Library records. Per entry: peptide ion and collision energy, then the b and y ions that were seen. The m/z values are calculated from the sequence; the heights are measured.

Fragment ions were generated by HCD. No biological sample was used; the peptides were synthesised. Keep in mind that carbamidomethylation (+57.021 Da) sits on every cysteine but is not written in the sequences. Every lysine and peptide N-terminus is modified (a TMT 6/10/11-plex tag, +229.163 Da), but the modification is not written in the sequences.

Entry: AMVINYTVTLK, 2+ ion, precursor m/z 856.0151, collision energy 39
[301.207, 63] b1,[376.276, 68] y1,[432.248, 100] b2,[489.360, 27] y2,[531.316, 92] b3,[590.407, 44] y3,
[644.400, 43] b4,[689.476, 17] y4,[758.443, 40] b5,[790.524, 17] y5,[921.507, 16] b6,[953.587, 13] y6,
[1022.554, 16] b7,[1067.630, 17] y7,[1121.623, 6] b8,[1180.714, 10] y8,[1222.670, 3] b9,[1279.782, 3] y9,
[1335.754, 2] b10,[1410.823, 4] y10

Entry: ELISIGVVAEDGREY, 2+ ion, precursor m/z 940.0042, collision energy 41
[182.081, 3] y1,[311.124, 2] y2,[359.213, 100] b1,[467.225, 2] y3,[472.297, 57] b2,[524.246, 59] y4,
[585.381, 23] b3,[639.273, 8] y5,[672.413, 21] b4,[768.316, 1] y6,[785.497, 4] b5,[839.353, 3] y7,
[842.518, 17] b6,[938.421, 2] y8,[941.587, 7] b7,[1040.655, 2] b8,[1094.511, 5] y10,[1207.595, 2] y11,
[1294.627, 3] y12

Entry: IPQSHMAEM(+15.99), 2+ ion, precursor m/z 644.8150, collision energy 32
[166.053, 17] y1,[295.096, 7] y2,[343.254, 31] b1,[366.133, 7] y3,[396.732, 100] b5 2+,[462.252, 58] b6 2+,
[497.173, 7] y4,[497.771, 66] b7 2+,[562.292, 63] b8 2+,[568.366, 16] b3,[634.232, 4] y5,[655.398, 44] b4,
[721.264, 3] y6,[792.457, 35] b5,[923.497, 16] b6,[946.376, 17] y8,[994.534, 8] b7,[1123.577, 4] b8

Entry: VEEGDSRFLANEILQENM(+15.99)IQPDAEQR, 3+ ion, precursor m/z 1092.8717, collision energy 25
[303.178, 33] y2,[503.257, 67] y4,[715.337, 67] y6,[759.372, 100] b5,[1087.550, 100] b17 2+

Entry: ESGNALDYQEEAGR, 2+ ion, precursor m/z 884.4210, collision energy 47
[175.119, 81] y1,[232.140, 22] y2,[303.178, 74] y3,[359.213, 77] b1,[432.220, 38] y4,[446.245, 31] b2,
[503.266, 29] b3,[561.263, 11] y5,[617.309, 100] b4,[688.346, 70] b5,[801.430, 15] b6,[852.385, 50] y7,
[916.457, 64] b7,[967.412, 5] y8,[1079.521, 4] b8,[1080.496, 4] y9,[1151.533, 2] y10

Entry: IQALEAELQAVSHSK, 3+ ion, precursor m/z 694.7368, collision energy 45
[300.687, 13] y3 2+,[343.254, 28] b1,[344.203, 6] y4 2+,[376.276, 36] y1,[393.737, 1] y5 2+,[429.256, 1] y6 2+,
[463.308, 100] y2,[471.313, 46] b2,[542.350, 88] b3,[600.367, 26] y3,[655.434, 61] b4,[687.399, 39] y4,
[784.477, 89] b5,[786.467, 12] y5,[855.514, 50] b6,[857.504, 10] y6,[984.556, 61] b7,[985.563, 23] y7,
[1097.640, 10] b8,[1098.647, 4] y8,[1225.699, 2] b9

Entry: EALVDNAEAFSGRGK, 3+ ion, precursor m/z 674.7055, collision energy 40
[295.203, 3] y3 2+,[323.714, 7] y4 2+,[359.213, 74] b1,[367.230, 5] y5 2+,[376.276, 20] y1,[430.250, 78] b2,
[433.297, 56] y2,[440.764, 5] y6 2+,[476.282, 50] y7 2+,[540.804, 6] y8 2+,[543.334, 100] b3,[576.322, 11] y9 2+,
[633.344, 68] y10 2+,[642.402, 61] b4,[646.420, 8] y4,[690.857, 14] y11 2+,[733.452, 13] y5,[740.391, 18] y12 2+,
[757.429, 94] b5,[796.933, 14] y13 2+,[823.920, 8] b14 2+,[832.452, 24] y14 2+,[871.472, 42] b6,[880.520, 16] y6,
[942.509, 26] b7,[951.557, 24] y7,[1071.552, 25] b8,[1080.600, 17] y8,[1142.589, 15] b9,[1151.637, 12] y9,
[1265.680, 20] y10,[1289.657, 4] b10,[1380.707, 27] y11,[1479.775, 10] y12

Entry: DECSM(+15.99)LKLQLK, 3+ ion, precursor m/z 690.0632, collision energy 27
[345.197, 53] b1,[376.276, 76] y1,[474.240, 51] b2,[489.360, 47] y2,[544.384, 37] y5 2+,[600.926, 39] y6 2+,
[617.418, 54] y3,[634.270, 7] b3,[669.844, 100] b7 2+,[674.444, 11] y7 2+,[717.960, 14] y8 2+,[726.386, 70] b8 2+,
[730.502, 58] y4,[790.415, 38] b9 2+,[797.975, 36] y9 2+,[846.957, 32] b10 2+,[862.496, 33] y10 2+

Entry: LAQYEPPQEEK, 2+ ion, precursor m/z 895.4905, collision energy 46
[343.254, 100] b1,[376.276, 33] y1,[414.291, 87] b2,[505.318, 20] y2,[542.350, 88] b3,[634.361, 14] y3,
[705.413, 15] b4,[762.419, 6] y4,[834.456, 8] b5,[859.472, 21] y5,[956.525, 12] y6